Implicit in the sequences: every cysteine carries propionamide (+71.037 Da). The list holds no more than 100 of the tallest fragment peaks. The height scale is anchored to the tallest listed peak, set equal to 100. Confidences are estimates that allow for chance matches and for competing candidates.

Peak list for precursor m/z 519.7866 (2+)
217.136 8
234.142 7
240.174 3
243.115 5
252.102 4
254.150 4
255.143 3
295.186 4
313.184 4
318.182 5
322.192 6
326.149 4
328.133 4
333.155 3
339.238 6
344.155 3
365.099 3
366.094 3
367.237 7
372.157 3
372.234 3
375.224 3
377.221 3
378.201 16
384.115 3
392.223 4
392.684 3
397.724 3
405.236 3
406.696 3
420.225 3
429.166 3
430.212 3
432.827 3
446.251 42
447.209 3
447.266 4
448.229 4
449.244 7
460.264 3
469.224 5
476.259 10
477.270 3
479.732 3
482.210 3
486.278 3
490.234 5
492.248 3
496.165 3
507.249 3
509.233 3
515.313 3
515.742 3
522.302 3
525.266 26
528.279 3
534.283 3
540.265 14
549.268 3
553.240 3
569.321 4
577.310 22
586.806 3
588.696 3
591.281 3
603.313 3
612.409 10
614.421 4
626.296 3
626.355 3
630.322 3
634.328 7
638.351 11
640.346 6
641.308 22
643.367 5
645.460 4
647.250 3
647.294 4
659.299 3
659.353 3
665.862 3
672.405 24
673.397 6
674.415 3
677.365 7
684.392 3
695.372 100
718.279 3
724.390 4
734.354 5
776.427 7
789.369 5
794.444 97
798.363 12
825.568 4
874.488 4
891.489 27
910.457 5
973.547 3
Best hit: FPVGLFSGSK
Estimated confidence: 99%
Other possibilities: -
Share of listed intensity explained: 49%
Bond coverage: 7 of 9
Source protein: Phosphofurin acidic cluster sorting protein 1 (PACS1, Q6VY07)
Location: 952-961
Neutral mass: 1037.559 Da
Identified fragments: 217.14 = a2, 234.14 = y2, 254.15 = internal PVG, 318.18 = internal GLF, 367.24 = internal PVGL, 378.20 = y4, 397.72 = y8^2, 446.25 = y9^2, 507.25 = y5-H2O, 525.27 = y5, 638.35 = y6, 643.37 = b6-H2O, 677.37 = y7-H2O, 695.37 = y7, 776.43 = y8-H2O, 794.44 = y8, 891.49 = y9

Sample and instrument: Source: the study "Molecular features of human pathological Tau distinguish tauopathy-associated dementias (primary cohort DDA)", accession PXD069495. Sample from Homo sapiens. Sample conditions: material: cerebral cortex; clinical group: Alzheimer disease; extract: sarkosyl-insoluble fraction. The peptides come from proteins digested with trypsin. Analysis was carried out on timsTOF Pro.